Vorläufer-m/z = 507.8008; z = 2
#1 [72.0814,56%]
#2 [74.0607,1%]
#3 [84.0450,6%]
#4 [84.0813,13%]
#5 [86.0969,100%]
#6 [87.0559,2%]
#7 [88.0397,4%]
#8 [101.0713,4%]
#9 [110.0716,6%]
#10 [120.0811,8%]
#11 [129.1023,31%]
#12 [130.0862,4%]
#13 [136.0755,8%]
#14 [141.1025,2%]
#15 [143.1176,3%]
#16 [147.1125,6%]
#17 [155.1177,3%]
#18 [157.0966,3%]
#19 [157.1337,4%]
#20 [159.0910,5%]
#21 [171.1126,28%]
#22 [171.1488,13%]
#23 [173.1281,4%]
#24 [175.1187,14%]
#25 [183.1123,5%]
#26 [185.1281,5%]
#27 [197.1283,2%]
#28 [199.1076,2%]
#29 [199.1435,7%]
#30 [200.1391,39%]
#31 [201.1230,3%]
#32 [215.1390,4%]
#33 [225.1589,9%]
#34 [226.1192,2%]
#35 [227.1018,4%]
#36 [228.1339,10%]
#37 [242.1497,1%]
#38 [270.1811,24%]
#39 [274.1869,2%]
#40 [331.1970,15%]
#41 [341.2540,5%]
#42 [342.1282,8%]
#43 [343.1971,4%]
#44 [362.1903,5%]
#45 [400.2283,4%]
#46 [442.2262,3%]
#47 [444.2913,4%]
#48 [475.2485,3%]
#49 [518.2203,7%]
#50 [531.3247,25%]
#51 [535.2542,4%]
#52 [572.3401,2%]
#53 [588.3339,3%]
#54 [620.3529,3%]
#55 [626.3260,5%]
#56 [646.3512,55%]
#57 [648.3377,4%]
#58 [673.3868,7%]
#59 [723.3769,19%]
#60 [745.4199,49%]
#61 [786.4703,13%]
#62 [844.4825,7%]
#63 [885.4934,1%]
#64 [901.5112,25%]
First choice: IGVVDSAVVR
Match confidence: firm, 99%
Modifications: none | Molecular formula: C44H79N13O14 | Precursor error: +0.1 ppm | Intensity explained: 62% | Backbone bonds with an ion: 8 of 9 | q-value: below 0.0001 | Protein match: Ataxin-10 (A0A7M7QHZ1) | Location: 492-501 | Organism: Nasonia vitripennis | Observed mass: 1013.587 Da | Residues the ladder does not order: A7-V8
Fragment matches: 175.1187 y1 | 274.1869 y2 | 444.2913 y4 | 531.3247 y5 | 646.3512 y6 | 745.4199 y7 | 844.4825 y8 | 901.5112 y9 | 171.1126 b2 | 270.1811 b3 | 143.1176 a2 | 129.1023 int(GV-CO) | 157.0966 int(GV) | 171.1488 int(VV-CO) | 199.1435 int(VV) | 72.0814 imm(V) | 86.0969 imm(L/I) | 88.0397 imm(D)

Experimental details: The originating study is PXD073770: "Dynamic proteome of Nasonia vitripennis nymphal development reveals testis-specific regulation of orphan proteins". Sample organism: Nasonia vitripennis. Digestion protease: trypsin. Spectrometer: Q Exactive HF.